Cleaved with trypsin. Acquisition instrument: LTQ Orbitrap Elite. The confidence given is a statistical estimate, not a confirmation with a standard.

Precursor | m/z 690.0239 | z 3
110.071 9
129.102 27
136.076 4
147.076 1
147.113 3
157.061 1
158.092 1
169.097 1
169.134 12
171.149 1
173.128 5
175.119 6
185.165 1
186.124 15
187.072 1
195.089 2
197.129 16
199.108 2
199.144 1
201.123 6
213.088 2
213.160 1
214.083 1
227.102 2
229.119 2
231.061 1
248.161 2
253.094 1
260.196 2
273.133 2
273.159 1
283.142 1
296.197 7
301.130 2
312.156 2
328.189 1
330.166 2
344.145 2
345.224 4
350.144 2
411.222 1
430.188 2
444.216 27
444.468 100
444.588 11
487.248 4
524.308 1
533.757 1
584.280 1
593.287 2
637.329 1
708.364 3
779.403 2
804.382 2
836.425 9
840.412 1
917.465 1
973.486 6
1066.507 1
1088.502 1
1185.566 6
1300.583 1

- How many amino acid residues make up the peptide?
  Peptide length = 20 residues.

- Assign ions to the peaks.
  110.071 imm(H), 136.076 imm(Y), 147.076 a2, 157.061 b2-H2O, 158.092 y1-NH3, 175.119 y1, 214.083 b3-H2O, 328.189 b7 2+, 345.224 y3, 487.248 y9 2+, 584.280 y11-H2O 2+, 593.287 y11 2+, 637.329 y5, 708.364 y6, 779.403 y7, 836.425 y8, 973.486 y9, 1088.502 y10, 1185.566 y11, 1300.583 y12

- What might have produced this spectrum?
    SSGKPVVLDPN[Deamidated]HGAAYEGIR, probability 0.99

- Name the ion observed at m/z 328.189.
  Assignment for m/z 328.189: b7 2+, i.e. the first 7 residues (SSGKPVV), charge 2+.

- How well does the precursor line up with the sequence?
  Calculated m/z 690.0201 implies an error of +5.5 ppm.